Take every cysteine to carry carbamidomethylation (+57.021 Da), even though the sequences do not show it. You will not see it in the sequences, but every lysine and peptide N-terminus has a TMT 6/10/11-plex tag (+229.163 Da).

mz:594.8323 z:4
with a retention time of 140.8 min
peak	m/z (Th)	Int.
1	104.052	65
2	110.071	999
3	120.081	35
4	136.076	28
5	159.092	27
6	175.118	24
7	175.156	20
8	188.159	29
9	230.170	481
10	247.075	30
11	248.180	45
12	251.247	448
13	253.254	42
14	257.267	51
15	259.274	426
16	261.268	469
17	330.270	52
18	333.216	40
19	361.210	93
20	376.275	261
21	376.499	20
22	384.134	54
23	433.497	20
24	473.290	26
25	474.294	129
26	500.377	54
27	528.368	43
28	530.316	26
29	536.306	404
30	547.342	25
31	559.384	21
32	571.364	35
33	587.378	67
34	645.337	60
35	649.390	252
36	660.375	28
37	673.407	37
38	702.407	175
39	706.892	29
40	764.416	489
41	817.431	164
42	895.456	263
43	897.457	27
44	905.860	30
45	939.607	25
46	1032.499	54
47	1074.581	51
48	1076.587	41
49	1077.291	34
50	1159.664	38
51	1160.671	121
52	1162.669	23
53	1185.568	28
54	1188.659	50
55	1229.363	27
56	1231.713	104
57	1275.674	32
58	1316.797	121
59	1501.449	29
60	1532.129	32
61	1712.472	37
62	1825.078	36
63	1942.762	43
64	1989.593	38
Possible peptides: {"MLIDDKGLHMDLCK": 0.99}
Modifications: only the fixed ones
Calculated mass: 2375.2984 Da
Precursor mass error: +0.7 ppm
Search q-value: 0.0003
Organism: Mytilus galloprovincialis
Precursor neutral mass: 2375.300 Da
Stretches of unproven order: K6-G7, L8-H9
Fragment assignments:
m/z 110.07: H immonium
m/z 764.42: y4
m/z 230.17: intact tag
m/z 536.31: y2
m/z 895.46: y5
m/z 376.28: y1
m/z 649.39: y3
m/z 702.41: b4
m/z 817.43: b5
m/z 474.29: b2
m/z 1231.71: b7
m/z 361.21: b1
m/z 587.38: b3
m/z 104.05: M immonium
m/z 645.34: int(DDKG)
m/z 384.13: int(HMD)
m/z 1188.66: p^2+
m/z 528.37: int(KGL)
m/z 333.22: a1
m/z 247.08: int(MD)
m/z 473.29: int(DK)
m/z 530.32: int(DKG)
m/z 559.38: a3

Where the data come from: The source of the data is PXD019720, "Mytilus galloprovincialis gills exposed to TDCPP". Organism: Mytilus galloprovincialis. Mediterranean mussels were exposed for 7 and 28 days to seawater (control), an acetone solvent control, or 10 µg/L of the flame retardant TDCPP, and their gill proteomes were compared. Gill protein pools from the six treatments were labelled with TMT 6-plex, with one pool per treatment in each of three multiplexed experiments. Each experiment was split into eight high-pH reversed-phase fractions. Enzyme used for proteolysis: trypsin. Recorded on LTQ Orbitrap Elite.